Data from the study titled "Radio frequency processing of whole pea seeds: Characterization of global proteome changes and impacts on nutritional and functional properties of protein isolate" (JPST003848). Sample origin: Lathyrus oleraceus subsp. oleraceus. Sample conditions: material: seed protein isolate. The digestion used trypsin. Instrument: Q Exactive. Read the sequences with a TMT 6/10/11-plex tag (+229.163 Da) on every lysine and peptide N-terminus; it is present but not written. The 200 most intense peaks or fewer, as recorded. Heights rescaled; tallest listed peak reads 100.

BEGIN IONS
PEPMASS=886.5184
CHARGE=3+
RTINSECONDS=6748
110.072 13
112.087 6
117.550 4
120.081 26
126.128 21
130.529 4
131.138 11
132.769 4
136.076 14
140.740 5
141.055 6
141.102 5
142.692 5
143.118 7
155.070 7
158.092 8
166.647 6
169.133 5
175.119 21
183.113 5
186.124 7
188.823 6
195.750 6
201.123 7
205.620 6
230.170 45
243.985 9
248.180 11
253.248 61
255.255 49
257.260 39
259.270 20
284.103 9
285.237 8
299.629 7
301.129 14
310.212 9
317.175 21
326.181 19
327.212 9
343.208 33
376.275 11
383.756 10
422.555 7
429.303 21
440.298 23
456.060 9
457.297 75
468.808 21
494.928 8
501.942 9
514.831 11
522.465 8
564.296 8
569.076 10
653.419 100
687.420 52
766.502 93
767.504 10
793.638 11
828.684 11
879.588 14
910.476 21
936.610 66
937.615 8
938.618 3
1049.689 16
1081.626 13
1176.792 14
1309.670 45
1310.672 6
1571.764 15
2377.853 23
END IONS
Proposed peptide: NIPVLLGLLSVWNVSFLGYPAR
How sure: 0.90
PTMs: only the fixed ones; Theoretical neutral mass: 2656.5308 Da; Explained intensity: 54%; Bonds covered: 10 of 21; Protein: Glucose-6-phosphate isomerase (KIW84_011990, A0A9D5BGG4); Protein positions: 317-338; Organism: Pisum sativum; Residues the ladder does not order: N1-I2, P3-V4, L9-V11, W12-V14, S15-Y19, P20-A21
Ions assigned: 175.119 is y1; 343.208 is y3; 910.476 is y8; 1309.670 is y11; 457.297 is b2; 653.419 is b4; 766.502 is b5; 879.588 is b6; 936.610 is b7; 1049.689 is b8; 158.092 is y1-NH3; 326.181 is y3-NH3; 429.303 is a2; 183.113 is int. LS-H2O; 201.123 is int. LS; 301.129 is int. WN; 310.212 is int. IPV; 112.087 is imm(R-NH3); 120.081 is imm(F); 136.076 is imm(Y); 230.170 is intact tag; 126.128 is reporter; 131.138 is reporter; 767.504 is b5 isotope; 937.615 is b7 isotope; 938.618 is b7 2nd isotope; 1310.672 is y11 isotope